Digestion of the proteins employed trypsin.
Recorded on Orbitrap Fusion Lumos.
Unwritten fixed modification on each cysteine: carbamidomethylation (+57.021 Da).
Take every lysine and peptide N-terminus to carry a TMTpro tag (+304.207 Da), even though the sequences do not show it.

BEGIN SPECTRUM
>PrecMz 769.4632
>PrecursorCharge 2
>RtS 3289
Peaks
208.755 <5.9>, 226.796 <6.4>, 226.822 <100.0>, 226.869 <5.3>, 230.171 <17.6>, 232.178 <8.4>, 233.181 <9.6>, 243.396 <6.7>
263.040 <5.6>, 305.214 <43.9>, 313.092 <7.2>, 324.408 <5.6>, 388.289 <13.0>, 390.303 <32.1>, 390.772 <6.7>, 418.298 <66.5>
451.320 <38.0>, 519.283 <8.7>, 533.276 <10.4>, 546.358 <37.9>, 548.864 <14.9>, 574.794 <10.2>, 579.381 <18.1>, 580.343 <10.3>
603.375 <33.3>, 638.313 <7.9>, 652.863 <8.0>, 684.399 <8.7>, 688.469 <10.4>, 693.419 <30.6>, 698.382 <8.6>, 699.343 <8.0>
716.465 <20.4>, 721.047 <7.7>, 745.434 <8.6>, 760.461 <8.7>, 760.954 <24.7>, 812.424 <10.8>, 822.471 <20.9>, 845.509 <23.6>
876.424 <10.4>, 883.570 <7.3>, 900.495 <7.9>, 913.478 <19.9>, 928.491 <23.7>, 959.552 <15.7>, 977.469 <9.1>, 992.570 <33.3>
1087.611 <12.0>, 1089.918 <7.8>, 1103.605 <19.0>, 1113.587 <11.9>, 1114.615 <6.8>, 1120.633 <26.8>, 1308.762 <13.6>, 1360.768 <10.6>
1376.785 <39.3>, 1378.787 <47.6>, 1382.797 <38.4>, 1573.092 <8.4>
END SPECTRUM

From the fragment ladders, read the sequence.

Precursor at m/z 769.4632 and 2+, hence neutral mass 1536.912 Da.

The y ladder begins at 19.018 (water plus a proton) and is read from the C-terminus:
y1 451.320: +432.302 = K(+304.21)
y2 579.381: +128.061 = Q
y3 693.419: +114.038 = N
y4 822.471: +129.052 = E
y6 992.570: +170.099 = a gap that fits A + V, or G + L/I (order open)
y7 1120.633: +128.063 = Q
From the end of the y ladder to the whole peptide (MH+): 417.29 = L/I with the terminal +304.21

b ladder as read from the N-terminus, with a proton (1.007) as the base:
b1 418.298: +417.291 = L/I with the terminal +304.21
b2 546.358: +128.060 = Q
b3 603.375: +57.017 = G
b4 716.465: +113.090 = L/I
b5 845.509: +129.044 = E
b6 959.552: +114.043 = N
b7 1087.611: +128.059 = Q
Remaining mass between the last b ion and MH+ - H2O: 432.30 = K(+304.21)

With a calculated mass of 1536.912 Da, IQGLENQK is the matched peptide. Telling L from I takes more than these masses.

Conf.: 99%
Fragment ions:
* 305.214 = cleaved tag
* 390.303 = a_1
* 418.298 = b_1
* 451.320 = y_1
* 546.358 = b_2
* 579.381 = y_2
* 603.375 = b_3
* 688.469 = a_4
* 693.419 = y_3
* 716.465 = b_4
* 760.461 = precursor-H2O++
* 760.954 = precursor-NH3++
* 822.471 = y_4
* 845.509 = b_5
* 959.552 = b_6
* 992.570 = y_6
* 1087.611 = b_7
* 1103.605 = y_7-NH3
* 1120.633 = y_7